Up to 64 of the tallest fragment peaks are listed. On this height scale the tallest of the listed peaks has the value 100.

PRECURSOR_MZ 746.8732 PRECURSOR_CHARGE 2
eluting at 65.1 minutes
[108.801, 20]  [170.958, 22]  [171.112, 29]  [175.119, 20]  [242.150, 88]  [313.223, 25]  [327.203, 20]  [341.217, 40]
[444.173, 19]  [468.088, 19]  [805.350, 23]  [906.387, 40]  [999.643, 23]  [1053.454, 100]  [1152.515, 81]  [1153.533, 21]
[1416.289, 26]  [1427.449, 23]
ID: IGAVVFTDNEASNR 99%
Mods: none; Calculated monoisotopic mass: 1491.7318 Da; Error: +0.1 ppm; Share of listed intensity explained: 73%; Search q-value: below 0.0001; Measured neutral mass: 1491.732 Da
Ions assigned:
  175.119 y1
  805.350 y7
  906.387 y8
  1053.454 y9
  1152.515 y10
  171.112 b2
  242.150 b3
  341.217 b4
  313.223 a4
  327.203 int GAVV

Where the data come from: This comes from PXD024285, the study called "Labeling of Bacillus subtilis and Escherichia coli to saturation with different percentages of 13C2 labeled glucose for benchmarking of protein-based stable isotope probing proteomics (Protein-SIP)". Species listed for the study: Escherichia coli and Bacillus subtilis subsp. subtilis 6051-HGW. Sample details: strain: ATCC 6051; material: cells; medium: Bacillus minimal medium with glucose; treatment: glucose-2-13C labeling; dose: 0% 13C2 glucose (natural abundance). The digest was prepared with trypsin. Precursors were fragmented using HCD; instrument: Q Exactive Plus.